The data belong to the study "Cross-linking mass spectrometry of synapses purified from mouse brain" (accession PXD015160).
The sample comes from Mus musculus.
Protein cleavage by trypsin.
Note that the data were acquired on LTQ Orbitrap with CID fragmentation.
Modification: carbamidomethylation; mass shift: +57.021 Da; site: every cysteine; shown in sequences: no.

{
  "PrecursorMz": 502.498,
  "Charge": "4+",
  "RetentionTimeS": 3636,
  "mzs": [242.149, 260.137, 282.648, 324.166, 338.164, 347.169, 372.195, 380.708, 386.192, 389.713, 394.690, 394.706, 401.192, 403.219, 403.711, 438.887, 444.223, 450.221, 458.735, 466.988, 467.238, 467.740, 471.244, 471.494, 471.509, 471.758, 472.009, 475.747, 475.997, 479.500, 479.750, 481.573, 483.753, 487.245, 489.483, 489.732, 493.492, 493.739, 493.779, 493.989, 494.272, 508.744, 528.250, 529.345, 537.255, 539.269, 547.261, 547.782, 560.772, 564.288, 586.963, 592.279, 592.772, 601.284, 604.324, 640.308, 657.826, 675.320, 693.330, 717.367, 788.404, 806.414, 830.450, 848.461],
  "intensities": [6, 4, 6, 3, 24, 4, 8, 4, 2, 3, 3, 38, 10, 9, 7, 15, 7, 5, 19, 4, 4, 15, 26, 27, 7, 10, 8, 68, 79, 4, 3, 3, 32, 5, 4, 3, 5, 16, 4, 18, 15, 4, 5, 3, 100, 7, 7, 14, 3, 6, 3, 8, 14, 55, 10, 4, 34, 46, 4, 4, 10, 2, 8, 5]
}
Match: EQHGLQLQGEVSQLH[+15.9949]CK
Confidence in the match: 35%
Close rivals: none found
Neutral mass: 2005.963 Da
Peaks accounted for:
242.149 int LQ
338.164 b6-H2O++
347.169 b6++
394.690 y6++
394.706 b7-H2O++
401.192 y10+++
403.711 b7++
438.887 y11+++
444.223 y7++
458.735 b8-H2O++
467.740 b8++
481.573 y12+++
487.245 b9-H2O++
508.744 y8++
528.250 y9-H2O++
537.255 y9++
547.261 b5-H2O
560.772 b10++
592.279 y10-H2O++
592.772 y10-NH3++
601.284 y10++
657.826 y11++
675.320 b6-H2O
693.330 b6
788.404 b7-H2O
806.414 b7